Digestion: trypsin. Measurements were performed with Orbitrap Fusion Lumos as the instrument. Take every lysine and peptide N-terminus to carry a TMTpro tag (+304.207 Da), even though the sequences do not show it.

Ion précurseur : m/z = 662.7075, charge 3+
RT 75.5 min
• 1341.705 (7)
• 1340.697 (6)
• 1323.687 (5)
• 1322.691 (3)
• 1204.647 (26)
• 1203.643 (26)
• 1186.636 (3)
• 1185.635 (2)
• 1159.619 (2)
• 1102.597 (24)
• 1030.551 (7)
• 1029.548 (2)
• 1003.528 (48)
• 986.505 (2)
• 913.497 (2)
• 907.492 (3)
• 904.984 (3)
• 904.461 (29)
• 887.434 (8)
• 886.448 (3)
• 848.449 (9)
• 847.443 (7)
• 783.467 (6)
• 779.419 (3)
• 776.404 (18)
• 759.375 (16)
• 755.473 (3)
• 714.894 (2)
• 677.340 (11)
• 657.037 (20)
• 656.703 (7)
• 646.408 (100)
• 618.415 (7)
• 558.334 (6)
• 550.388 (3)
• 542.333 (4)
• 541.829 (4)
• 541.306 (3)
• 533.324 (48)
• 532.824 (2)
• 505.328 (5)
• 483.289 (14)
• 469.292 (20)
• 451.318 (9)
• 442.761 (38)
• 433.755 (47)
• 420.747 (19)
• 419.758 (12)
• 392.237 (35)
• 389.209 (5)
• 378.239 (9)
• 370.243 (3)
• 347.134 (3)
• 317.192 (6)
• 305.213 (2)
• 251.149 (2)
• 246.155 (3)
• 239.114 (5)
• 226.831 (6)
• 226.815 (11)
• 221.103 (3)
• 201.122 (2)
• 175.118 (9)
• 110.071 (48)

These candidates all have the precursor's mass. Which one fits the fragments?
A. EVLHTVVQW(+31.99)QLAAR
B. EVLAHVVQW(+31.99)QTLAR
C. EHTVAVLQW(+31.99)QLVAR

A - EVLHTVVQW(+31.99)QLAAR. Match counts for b and y ions: 17 for A, 5 for B and 2 for C.

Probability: 0.90
Labelled peaks: 110.07 is Imm-H; 175.12 is y1; 201.12 is internal TV; 221.10 is internal HT-H2O; 239.11 is internal HT; 246.16 is y2; 251.15 is internal LH; 305.21 is tag ion; 317.19 is y3; 347.13 is internal QW(+31.99); 392.24 is b4(2+); 433.76 is b5-H2O(2+); 442.76 is b5(2+); 483.29 is b6-H2O(2+); 505.33 is a2; 532.82 is b7-H2O(2+); 533.32 is b2; 541.31 is y5-NH3; 541.83 is b7(2+); 542.33 is b7(2+) iso1; 558.33 is y5; 618.42 is a3; 646.41 is b3; 656.70 is prec-H2O(3+); 657.04 is prec-NH3(3+); 714.89 is b9(2+); 755.47 is a4; 759.38 is y6-NH3; 776.40 is y6; 783.47 is b4; 887.43 is y7-NH3; 904.46 is y7; 986.51 is y8-NH3; 1003.53 is y8; 1102.60 is y9; 1185.64 is y10-H2O; 1186.64 is y10-H2O iso1; 1203.64 is y10; 1204.65 is y10 iso1; 1322.69 is y11-H2O; 1323.69 is y11-NH3; 1340.70 is y11; 1341.71 is y11 iso1